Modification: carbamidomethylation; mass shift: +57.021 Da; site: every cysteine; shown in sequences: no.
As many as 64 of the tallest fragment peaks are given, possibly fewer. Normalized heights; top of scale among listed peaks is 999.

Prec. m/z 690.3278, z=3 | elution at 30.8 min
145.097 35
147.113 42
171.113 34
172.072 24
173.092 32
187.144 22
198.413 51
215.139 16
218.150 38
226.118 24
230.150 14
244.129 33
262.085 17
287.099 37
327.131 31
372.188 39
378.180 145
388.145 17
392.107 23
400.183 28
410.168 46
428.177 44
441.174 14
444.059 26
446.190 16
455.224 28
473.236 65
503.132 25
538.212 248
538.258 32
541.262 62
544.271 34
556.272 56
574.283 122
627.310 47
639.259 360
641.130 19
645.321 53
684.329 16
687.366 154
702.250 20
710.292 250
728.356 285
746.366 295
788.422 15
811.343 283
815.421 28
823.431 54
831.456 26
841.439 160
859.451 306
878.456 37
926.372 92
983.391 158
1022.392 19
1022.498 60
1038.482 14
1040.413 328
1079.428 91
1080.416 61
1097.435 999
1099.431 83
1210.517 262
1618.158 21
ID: ATKN[Deamidated]GATTIIGGGDTATCCAK
Probability correct: 0.65
What each peak is:
145.097 → a2
147.113 → y1
171.113 → IG internal
172.072 → GGG internal
173.092 → b2
187.144 → TI-CO internal
215.139 → TI internal
218.150 → y2
230.150 → TK internal
244.129 → KN[Deamidated] internal
262.085 → TC internal
287.099 → GGGD internal
372.188 → KN[Deamidated]GA internal
378.180 → y3
392.107 → CCA internal
455.224 → b5-H2O
473.236 → b5
538.212 → y4
544.271 → b6
627.310 → b7-H2O
639.259 → y5
645.321 → b7
710.292 → y6
728.356 → b8-H2O
746.366 → b8
811.343 → y7
831.456 → a9
841.439 → b9-H2O
859.451 → b9
926.372 → y8
983.391 → y9
1040.413 → y10
1079.428 → y11-H2O
1080.416 → y11-NH3
1097.435 → y11
1210.517 → y12

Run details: The biological source of the sample is Schistosoma mansoni. Sample conditions: material: esophageal fragment; time: adult, 45 days after mouse infection. Peptides were generated by digestion with trypsin.